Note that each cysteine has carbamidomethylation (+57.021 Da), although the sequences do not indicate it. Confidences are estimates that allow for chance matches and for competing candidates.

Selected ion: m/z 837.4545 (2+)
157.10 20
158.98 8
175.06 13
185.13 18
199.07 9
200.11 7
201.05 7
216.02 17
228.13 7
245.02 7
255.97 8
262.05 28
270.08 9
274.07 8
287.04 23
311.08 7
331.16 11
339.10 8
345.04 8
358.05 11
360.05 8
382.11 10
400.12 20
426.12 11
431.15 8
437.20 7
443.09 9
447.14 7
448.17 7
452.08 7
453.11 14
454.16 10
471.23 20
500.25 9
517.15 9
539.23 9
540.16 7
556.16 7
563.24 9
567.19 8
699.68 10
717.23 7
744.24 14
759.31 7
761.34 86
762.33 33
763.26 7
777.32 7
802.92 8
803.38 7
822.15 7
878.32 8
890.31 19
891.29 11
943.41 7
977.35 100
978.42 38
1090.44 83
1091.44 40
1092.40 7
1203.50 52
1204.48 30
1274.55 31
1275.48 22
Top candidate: ALSQALISEPFWGVR
How sure: 0.99
Alternatives: nothing close
PTMs: none
Chemical formula: C78H120N20O21
Monoisotopic mass: 1672.8937 Da
Error: +0.5 ppm
Intensity explained: 69%
Bonds covered: 11 of 14
Protein: Aminopeptidase N (Tery_0295, Q119P9)
Position in protein: 590-604
Organism: Trichodesmium erythraeum
Precursor neutral mass: 1672.894 Da
Fragment assignments:
157.10 20 a2 or y1-H2O
158.98 8 Imm-W
175.06 13 y1
185.13 18 b2
199.07 9 ?
200.11 7 ?
201.05 7 ?
216.02 17 ?
228.13 7 ?
245.02 7 ?
255.97 8 ?
262.05 28 ?
270.08 9 ?
274.07 8 y2
287.04 23 ?
311.08 7 ?
331.16 11 y3
339.10 8 ?
345.04 8 ?
358.05 11 ?
360.05 8 ?
382.11 10 b4-H2O
400.12 20 b4
426.12 11 ?
431.15 8 ?
437.20 7 ?
443.09 9 a5
447.14 7 ?
448.17 7 ?
452.08 7 ?
453.11 14 b5-H2O
454.16 10 ?
471.23 20 b5
500.25 9 y4-NH3
517.15 9 y4
539.23 9 ?
540.16 7 ?
556.16 7 a6
563.24 9 ?
567.19 8 b6-NH3
699.68 10 ?
717.23 7 ?
744.24 14 y6-NH3
759.31 7 ?
761.34 86 y6
762.33 33 y6 M+1
763.26 7 ?
777.32 7 ?
802.92 8 ?
803.38 7 ?
822.15 7 ?
878.32 8 ?
890.31 19 y7
891.29 11 y7 M+1
943.41 7 ?
977.35 100 y8
978.42 38 y8 M+1
1090.44 83 y9
1091.44 40 y9 M+1
1092.40 7 ?
1203.50 52 y10
1204.48 30 y10 M+1
1274.55 31 y11
1275.48 22 y11 M+1

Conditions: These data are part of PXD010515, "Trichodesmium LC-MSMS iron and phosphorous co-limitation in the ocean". This one is from Trichodesmium erythraeum IMS101. The digest was prepared with trypsin. The peptides were measured on Orbitrap Fusion. Fragment masses are of low resolution, good to about 0.5 m/z.